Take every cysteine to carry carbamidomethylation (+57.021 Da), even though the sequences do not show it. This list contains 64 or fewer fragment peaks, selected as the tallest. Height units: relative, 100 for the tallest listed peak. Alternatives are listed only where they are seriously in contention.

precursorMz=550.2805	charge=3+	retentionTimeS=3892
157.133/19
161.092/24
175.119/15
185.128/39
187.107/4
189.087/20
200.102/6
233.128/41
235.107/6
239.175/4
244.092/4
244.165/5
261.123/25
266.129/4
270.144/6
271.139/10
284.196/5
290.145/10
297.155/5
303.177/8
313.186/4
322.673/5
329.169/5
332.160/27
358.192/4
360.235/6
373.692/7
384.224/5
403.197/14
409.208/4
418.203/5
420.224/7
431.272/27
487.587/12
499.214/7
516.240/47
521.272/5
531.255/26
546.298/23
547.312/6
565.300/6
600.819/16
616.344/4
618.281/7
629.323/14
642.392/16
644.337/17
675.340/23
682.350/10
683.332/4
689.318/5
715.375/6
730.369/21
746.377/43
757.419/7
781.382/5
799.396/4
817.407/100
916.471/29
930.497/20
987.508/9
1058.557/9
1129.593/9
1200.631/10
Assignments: y8 (817.41) | y7 (746.38) | int. PY-CO (233.13) | int. PYA (332.16) | y4 (431.27) | int. PYAAQ (531.26) | int. PY (261.12) | a2 (161.09) | y6 (675.34) | y5 (546.30) | y9 (930.50) | b2 (189.09) | int. PYAAQL (644.34) | y12(2+) (600.82) | int. PYAA (403.20) | y14(3+) (487.59) | y13(2+) (682.35) | y12 (1200.63) | int. AAQ (271.14) | y10 (1058.56) | y11 (1129.59) | y7(2+) (373.69) | y3 (360.24) | y11(2+) (565.30) | int. YA (235.11) | int. AQ (200.10) | y6-H2O(2+) (329.17) | int. AAQL (384.22) | y10-NH3(2+) (521.27) | int. DAG (244.09) | y8(2+) (409.21) | y8-H2O (799.40) | int. AQL (313.19)
Top candidate: STPYAAQLAAEDAGRK - confident
Mods: none
Precursor mass error: -1.2 ppm
Matched intensity: 63%
Cleavages seen: 12 of 15
Protein match: Small ribosomal subunit protein uS11 (rpsK, Q5LW33)
Position in protein: 59-74
Organism: Ruegeria pomeroyi
Observed mass: 1647.820 Da
Residues the ladder does not order: S1-T2, G14-K16
Further peaks fit a co-eluting peptide: LAVSTLPEDR, 2+, precursor 550.80. Ions: y1 (175.12) | b2 (185.13) | b3 (284.20) | y2 (290.15) | y4 (516.24) | y5 (629.32) | y6 (730.37) | y8 (916.47) | y9 (987.51)

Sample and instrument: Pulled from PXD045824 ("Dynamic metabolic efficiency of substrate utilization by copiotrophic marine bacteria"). Organisms in this study: Alteromonas macleodii and Ruegeria pomeroyi DSS-3. Experimental condition: strain: DSS-3; material: cells; medium: acetate. The proteins had been digested by trypsin. The instrument was Orbitrap Fusion.